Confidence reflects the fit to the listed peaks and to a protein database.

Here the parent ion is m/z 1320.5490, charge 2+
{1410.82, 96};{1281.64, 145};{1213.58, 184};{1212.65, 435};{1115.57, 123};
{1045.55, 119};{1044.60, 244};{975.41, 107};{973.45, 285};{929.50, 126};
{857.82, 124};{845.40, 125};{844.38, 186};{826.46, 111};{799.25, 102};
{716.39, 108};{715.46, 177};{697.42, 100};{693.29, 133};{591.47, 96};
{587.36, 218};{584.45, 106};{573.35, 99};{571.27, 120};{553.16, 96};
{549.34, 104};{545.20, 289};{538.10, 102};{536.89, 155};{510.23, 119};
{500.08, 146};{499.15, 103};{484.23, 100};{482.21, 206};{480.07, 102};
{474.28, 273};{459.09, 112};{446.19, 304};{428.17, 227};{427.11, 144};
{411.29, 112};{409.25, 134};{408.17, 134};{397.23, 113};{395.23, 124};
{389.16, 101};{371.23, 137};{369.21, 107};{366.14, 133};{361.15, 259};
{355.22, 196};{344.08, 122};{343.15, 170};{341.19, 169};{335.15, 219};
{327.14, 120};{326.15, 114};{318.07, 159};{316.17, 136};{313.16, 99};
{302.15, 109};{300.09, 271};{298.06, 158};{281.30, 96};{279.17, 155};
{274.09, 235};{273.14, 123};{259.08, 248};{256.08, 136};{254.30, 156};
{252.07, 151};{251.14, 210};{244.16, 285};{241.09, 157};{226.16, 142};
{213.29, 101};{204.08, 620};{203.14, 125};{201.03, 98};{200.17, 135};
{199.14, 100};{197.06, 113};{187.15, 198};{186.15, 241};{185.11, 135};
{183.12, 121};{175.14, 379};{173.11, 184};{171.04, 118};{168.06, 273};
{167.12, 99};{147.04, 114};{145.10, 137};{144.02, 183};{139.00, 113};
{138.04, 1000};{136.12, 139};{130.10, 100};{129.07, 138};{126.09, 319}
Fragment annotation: y1 +R (175.14), y3 +GE (361.15), y4 +L (474.28), y5 +L (587.36), y6 +Q (715.46), y7 +E (844.38), y8 +E (973.45), y9 +A (1044.60), y10 +A (1115.57), y11 +P (1212.65), b2 +DS (203.14), b3 +D (318.07), b4 +Q (446.19), b5 +V (545.20), y3-H2O (343.15), y6-H2O (697.42), y7-H2O (826.46), y12-H3PO4 (1281.64), b2-H2O (185.11), b3-H2O (300.09), b4-H2O (428.17), a10 (975.41), y6 isotope (716.39), y7 isotope (845.40), y9 isotope (1045.55), y11 isotope (1213.58)
Peptide: DSDQVAQSDGEES(ph)PAAEEQLLGER
How sure: probable
Calculated mass: 2639.0872 Da
Error: -1.4 ppm
Explained intensity: 31%
Cleavages seen: 14 of 23
From protein: Protein transport protein Sec31A (Sec31a, Q3UPL0)
Location: 519-542
Organism: Mus musculus
Order not shown by the fragments: D1-S2, A6-S13, G22-E23

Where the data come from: Sampled organism(s): Mus musculus. MS instrument: Orbitrap Fusion Lumos. Fragment tolerance: 0.5 m/z.